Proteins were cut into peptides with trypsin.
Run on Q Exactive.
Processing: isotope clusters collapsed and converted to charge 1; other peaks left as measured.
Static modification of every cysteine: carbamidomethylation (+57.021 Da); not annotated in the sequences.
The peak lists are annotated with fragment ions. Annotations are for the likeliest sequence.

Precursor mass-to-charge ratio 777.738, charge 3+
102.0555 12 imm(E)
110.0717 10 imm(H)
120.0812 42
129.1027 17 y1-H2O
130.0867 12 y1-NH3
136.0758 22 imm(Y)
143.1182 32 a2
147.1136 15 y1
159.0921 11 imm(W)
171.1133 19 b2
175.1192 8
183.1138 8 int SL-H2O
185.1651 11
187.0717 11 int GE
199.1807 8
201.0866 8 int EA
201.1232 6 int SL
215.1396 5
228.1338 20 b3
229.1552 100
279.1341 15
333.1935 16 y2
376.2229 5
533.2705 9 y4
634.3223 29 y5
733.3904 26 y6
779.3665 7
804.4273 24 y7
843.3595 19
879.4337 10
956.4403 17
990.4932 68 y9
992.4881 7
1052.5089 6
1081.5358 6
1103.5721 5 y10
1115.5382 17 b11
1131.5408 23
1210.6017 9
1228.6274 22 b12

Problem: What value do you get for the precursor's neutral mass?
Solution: 2330.192 Da, the result of (m/z minus 1.00728) times 3.

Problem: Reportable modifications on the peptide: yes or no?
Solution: No, none.

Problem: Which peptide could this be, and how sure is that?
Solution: GIGASLQHYTSLIGEAVTAEWK (secure)

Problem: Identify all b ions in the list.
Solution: b2, b3, b11 and b12.

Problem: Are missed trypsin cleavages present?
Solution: No missed cleavages.

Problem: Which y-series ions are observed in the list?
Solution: y1, y2, y4, y5, y6, y7, y9 and y10.

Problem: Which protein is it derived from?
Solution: Nitroreductase domain-containing protein (Tb07.13M20.460, Q57YA8), residues 133 to 154; the same sequence is also encoded elsewhere (other genes: 1).